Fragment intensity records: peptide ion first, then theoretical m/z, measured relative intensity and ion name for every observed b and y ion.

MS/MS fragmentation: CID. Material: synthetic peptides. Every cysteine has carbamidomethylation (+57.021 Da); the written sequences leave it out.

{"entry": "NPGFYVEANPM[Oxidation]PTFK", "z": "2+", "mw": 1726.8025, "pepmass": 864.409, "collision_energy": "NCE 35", "mass": [269.124, 294.181, 395.229, 416.193, 425.710, 461.229, 492.282, 575.284, 579.256, 639.317, 656.816, 678.325, 730.350, 736.370, 758.861, 807.367, 807.387, 850.413, 878.404, 921.450, 992.447, 1050.492, 1089.500, 1149.561, 1236.535, 1312.624, 1333.588, 1434.636, 1459.693, 1516.714, 1581.704], "height": [3, 3, 2, 10, 1, 1, 40, 4, 12, 6, 1, 22, 5, 100, 2, 70, 70, 61, 24, 44, 31, 66, 2, 49, 28, 48, 1, 4, 11, 3, 7], "ion": ["b3", "y2", "y3", "b4", "y7²⁺", "y8²⁺", "y4", "y10²⁺", "b5", "y5", "y11²⁺", "b6", "y12²⁺", "y6", "y13²⁺", "b7", "y14²⁺", "y7", "b8", "y8", "b9", "y9", "b10", "y10", "b11", "y11", "b12", "b13", "y12", "y13", "b14"]}

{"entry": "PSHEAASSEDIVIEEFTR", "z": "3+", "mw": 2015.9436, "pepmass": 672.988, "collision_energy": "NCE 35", "mass": [212.121, 226.100, 261.619, 276.167, 322.151, 341.164, 397.706, 423.235, 447.240, 448.691, 451.194, 503.782, 506.204, 522.231, 552.278, 561.295, 562.746, 593.268, 612.281, 668.823, 669.333, 680.300, 681.320, 733.344, 748.367, 767.332, 783.886, 794.404, 797.865, 871.399, 893.473, 896.374, 916.937, 921.923, 960.453, 1006.557, 1011.401, 1121.584, 1124.485, 1223.554, 1250.626, 1336.638, 1337.658], "height": [1, 1, 1, 10, 1, 2, 8, 25, 8, 3, 2, 3, 68, 3, 40, 2, 81, 11, 92, 2, 1, 5, 62, 34, 5, 5, 2, 100, 30, 21, 51, 6, 2, 19, 1, 5, 12, 3, 11, 11, 1, 1, 1], "ion": ["y3²⁺", "b4²⁺", "b5²⁺", "y2", "b3", "y5²⁺", "y6²⁺", "y3", "y7²⁺", "b9²⁺", "b4", "y8²⁺", "b10²⁺", "b5", "y4", "y9²⁺", "b11²⁺", "b6", "b12²⁺", "b13²⁺", "y11²⁺", "b7", "y5", "b14²⁺", "y13²⁺", "b8", "y14²⁺", "y6", "b15²⁺", "b16²⁺", "y7", "b9", "y16²⁺", "b17²⁺", "y17²⁺", "y8", "b10", "y9", "b11", "b12", "y10", "b13", "y11"]}

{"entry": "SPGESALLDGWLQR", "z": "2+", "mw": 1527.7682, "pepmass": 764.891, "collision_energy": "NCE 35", "mass": [242.114, 303.178, 371.156, 416.262, 444.240, 458.188, 500.782, 529.225, 536.301, 602.341, 642.309, 644.338, 659.362, 672.849, 721.375, 755.393, 774.389, 870.420, 887.473, 927.442, 1000.557, 1071.595, 1113.521, 1158.627, 1226.605, 1287.669, 1344.691, 1354.664, 1441.743], "height": [3, 10, 17, 23, 1, 7, 1, 13, 1, 17, 32, 2, 100, 3, 18, 44, 92, 49, 100, 6, 60, 29, 12, 48, 9, 4, 9, 7, 1], "ion": ["b3", "y2", "b4", "y3", "y7²⁺", "b5", "y8²⁺", "b6", "y9²⁺", "y4", "b7", "y11²⁺", "y5", "y12²⁺", "y13²⁺", "b8", "y6", "b9", "y7", "b10", "y8", "y9", "b11", "y10", "b12", "y11", "y12", "b13", "y13"]}

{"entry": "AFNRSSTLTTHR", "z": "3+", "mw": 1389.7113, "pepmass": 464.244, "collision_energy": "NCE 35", "mass": [156.593, 175.119, 207.116, 219.113, 245.132, 257.640, 288.648, 312.178, 314.182, 332.164, 364.706, 382.688, 408.222, 413.226, 439.230, 489.754, 514.273, 529.789, 540.278, 576.289, 586.810, 608.807, 627.357, 660.344, 663.321, 728.405, 764.369, 815.437, 877.453, 902.469, 978.500, 1058.570, 1079.548], "height": [3, 8, 3, 5, 1, 12, 1, 13, 13, 1, 15, 3, 3, 43, 7, 10, 100, 3, 1, 4, 62, 4, 18, 10, 10, 5, 26, 1, 10, 1, 2, 1, 1], "ion": ["y2²⁺", "y1", "y3²⁺", "b2", "b4²⁺", "y4²⁺", "b5²⁺", "y2", "y5²⁺", "b6²⁺", "y6²⁺", "b7²⁺", "y7²⁺", "y3", "b8²⁺", "b9²⁺", "y4", "y9²⁺", "b10²⁺", "b5", "y10²⁺", "b11²⁺", "y5", "y11²⁺", "b6", "y6", "b7", "y7", "b8", "y8", "b9", "y9", "b10"]}